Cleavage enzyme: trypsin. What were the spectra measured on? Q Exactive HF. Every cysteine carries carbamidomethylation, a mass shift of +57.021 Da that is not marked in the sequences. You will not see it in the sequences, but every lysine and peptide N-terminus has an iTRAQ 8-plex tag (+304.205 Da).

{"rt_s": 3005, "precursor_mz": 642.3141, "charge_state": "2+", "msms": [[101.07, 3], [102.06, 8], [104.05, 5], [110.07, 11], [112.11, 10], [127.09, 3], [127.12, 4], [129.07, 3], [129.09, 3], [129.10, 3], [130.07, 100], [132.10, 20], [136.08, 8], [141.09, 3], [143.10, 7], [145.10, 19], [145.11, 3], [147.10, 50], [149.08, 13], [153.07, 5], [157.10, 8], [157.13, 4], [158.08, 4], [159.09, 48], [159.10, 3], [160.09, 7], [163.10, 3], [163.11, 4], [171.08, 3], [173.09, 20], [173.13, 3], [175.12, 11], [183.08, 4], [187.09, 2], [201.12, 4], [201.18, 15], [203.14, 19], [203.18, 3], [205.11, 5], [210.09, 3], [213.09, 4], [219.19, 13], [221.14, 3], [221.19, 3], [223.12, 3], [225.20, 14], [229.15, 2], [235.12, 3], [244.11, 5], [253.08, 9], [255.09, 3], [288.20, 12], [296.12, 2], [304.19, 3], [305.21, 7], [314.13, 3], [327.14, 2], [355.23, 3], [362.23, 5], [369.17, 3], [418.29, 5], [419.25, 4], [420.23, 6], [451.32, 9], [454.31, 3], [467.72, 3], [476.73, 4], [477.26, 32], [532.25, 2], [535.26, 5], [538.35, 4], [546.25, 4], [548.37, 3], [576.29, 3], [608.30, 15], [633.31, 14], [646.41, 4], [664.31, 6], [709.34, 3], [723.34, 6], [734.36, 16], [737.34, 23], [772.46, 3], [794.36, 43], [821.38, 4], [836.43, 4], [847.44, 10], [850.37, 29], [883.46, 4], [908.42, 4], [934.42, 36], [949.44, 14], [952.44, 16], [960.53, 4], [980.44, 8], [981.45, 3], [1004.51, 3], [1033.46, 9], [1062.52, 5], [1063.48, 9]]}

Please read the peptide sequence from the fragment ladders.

Precursor m/z = 642.3141, charge = 2+, neutral mass = 1282.614 Da.

With water plus a proton (19.018) as the starting point, the y ladder from the C-terminus reads:
y1 132.10: +113.08 = L/I
y2 203.14: +71.04 = A
y3 304.19: +101.05 = T
Remaining mass between the last y ion and MH+: 979.43 = a stretch that the mass alone does not identify

b-ion ladder, read starting at the N-terminus, from a single proton (1.007):
b1 362.23: +361.22 = G with the terminal +304.21
b2 477.26: +115.03 = D
b3 608.30: +131.04 = M
b4 737.34: +129.04 = E
b5 794.36: +57.02 = G
b6 980.44: +186.08 = W
Between the last b ion and the whole peptide (MH+ - H2O): 285.17 = a stretch that the mass alone does not identify

It matches GDMEGWTAL, which is 1282.617 Da by calculation. The steps do not tell L from I, so the letters chosen there are not shown by the ladders.

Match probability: 0.99
Fragment annotation: {"102.06": "imm. E", "104.05": "imm. M", "132.10": "y1", "159.09": "imm. W", "203.14": "y2", "304.19": "y3", "305.21": "tag ion", "362.23": "b1", "477.26": "b2", "608.30": "b3", "633.31": "precursor-H2O^2+", "737.34": "b4", "794.36": "b5", "952.44": "a6", "980.44": "b6", "1063.48": "b7-H2O"}